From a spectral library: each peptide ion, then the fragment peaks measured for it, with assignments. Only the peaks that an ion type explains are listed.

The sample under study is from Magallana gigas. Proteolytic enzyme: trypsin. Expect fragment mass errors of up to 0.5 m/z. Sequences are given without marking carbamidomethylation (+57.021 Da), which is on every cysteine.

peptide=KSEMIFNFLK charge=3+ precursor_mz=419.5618
120.13; 2% <immonium F>
147.18; 3% <y1>
260.32; 3% <y2>
295.29; 27% <b5++>
334.93; 60% <y5++>
345.28; 3% <b3>
368.88; 19% <b6++>
391.37; 13% <y6++>
407.34; 5% <y3>
476.24; 76% <b4>
477.28; 12% <b4 isotope>
521.28; 34% <y4 or y8++>
555.94; 20% <b9++ or y9-H2O++>
589.35; 48% <b5>
590.30; 11% <b5 isotope>
668.44; 100% <y5>
669.41; 27% <y5 isotope>
781.50; 2% <y6>
Probability: 0.99

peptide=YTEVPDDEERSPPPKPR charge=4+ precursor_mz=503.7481
237.14; 7% <a2>
265.16; 8% <b2>
394.19; 3% <b3>
436.76; 13% <y11+++>
467.85; 4% <y8++>
493.24; 7% <b4>
497.36; 4% <y4>
577.48; 38% <y15-H2O+++ or y5-NH3>
583.49; 100% <y15+++>
617.14; 24% <y16+++>
654.50; 4% <y11++>
712.05; 5% <y12++>
760.55; 29% <y13++ or y7-H2O>
778.37; 7% <y7>
Probability: 0.99

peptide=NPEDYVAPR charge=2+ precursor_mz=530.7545
272.26; 11% <y2>
343.33; 22% <y3>
442.37; 11% <y4>
473.83; 46% <y8++>
521.88; 100% <prec-H2O++>
602.21; 6% <b5-NH3>
605.39; 15% <y5>
701.37; 6% <b6-NH3>
718.32; 9% <b6>
720.41; 18% <y6>
789.37; 6% <b7>
849.42; 7% <y7>
Probability: 0.99

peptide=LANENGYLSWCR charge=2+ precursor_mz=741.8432
335.24; 23% <y2>
428.31; 6% <b4>
521.19; 39% <y3>
522.19; 7% <y3 isotope>
525.28; 8% <b5-NH3>
582.27; 15% <b6-NH3>
599.32; 7% <b6>
608.25; 100% <y4>
609.28; 25% <y4 isotope>
649.89; 44% <y10++>
685.39; 13% <y11++>
721.26; 75% <y5>
722.34; 20% <y5 isotope>
732.65; 71% <prec-H2O++>
858.36; 29% <b8-NH3>
859.37; 10% <b8-NH3 isotope>
875.40; 15% <b8>
884.38; 20% <y6>
941.39; 39% <y7>
942.37; 17% <y7 isotope>
944.41; 7% <b9-H2O>
945.42; 10% <b9-NH3>
1055.37; 44% <y8>
1056.41; 17% <y8 isotope>
1184.43; 11% <y9>
1298.51; 8% <y10>
Probability: 0.99

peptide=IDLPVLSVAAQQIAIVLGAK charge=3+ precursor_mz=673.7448
275.29; 26% <y3>
388.42; 23% <y4>
487.40; 30% <y5>
556.49; 17% <y11++>
592.17; 39% <y12++>
600.50; 39% <y6>
623.54; 29% <a6>
641.57; 100% <y13++>
651.55; 66% <b6>
685.20; 24% <y14++>
720.49; 18% <b7-H2O>
738.58; 33% <b7>
739.62; 19% <b7 isotope>
741.63; 21% <y15++>
767.21; 37% <b15++>
784.67; 50% <y8>
785.63; 29% <y8 isotope>
816.77; 67% <b16++>
819.56; 18% <b8-H2O>
837.61; 28% <b8>
839.82; 92% <y17++>
873.37; 37% <b17++>
908.63; 17% <b9>
912.65; 26% <y9>
Probability: 0.99